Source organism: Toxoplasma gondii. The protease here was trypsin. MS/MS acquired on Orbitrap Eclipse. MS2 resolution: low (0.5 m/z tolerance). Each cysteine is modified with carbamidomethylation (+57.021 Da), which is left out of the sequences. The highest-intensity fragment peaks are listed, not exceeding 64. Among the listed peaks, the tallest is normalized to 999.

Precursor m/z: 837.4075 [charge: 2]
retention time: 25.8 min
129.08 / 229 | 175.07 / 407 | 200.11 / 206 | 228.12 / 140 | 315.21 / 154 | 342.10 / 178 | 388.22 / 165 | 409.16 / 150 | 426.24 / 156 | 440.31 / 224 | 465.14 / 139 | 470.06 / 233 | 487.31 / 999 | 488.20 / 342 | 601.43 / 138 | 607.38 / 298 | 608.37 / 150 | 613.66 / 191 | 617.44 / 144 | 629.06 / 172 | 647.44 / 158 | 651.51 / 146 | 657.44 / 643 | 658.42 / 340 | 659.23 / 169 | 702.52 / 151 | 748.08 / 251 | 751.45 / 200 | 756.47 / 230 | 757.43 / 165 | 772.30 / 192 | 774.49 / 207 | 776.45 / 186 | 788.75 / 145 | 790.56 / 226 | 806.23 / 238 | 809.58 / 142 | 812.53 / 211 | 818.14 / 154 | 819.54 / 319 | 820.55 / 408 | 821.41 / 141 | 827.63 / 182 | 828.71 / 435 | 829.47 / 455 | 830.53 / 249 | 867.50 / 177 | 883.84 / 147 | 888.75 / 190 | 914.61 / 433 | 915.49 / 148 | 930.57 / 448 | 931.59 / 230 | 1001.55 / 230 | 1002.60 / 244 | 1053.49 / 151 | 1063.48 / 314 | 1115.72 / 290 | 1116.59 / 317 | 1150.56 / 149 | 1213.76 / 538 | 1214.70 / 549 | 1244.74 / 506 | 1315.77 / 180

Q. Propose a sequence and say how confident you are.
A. QASSSPSVTGGVQTPDR 0.99

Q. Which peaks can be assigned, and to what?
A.
m/z 175.07: y1
m/z 200.11: b2
m/z 607.38: y12 2+
m/z 617.44: a7
m/z 772.30: y7
m/z 828.71: precursor-H2O 2+
m/z 829.47: y8
m/z 830.53: y8 iso1
m/z 930.57: y9
m/z 931.59: y9 iso1
m/z 1116.59: y11
m/z 1213.76: y12

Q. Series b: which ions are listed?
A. b2.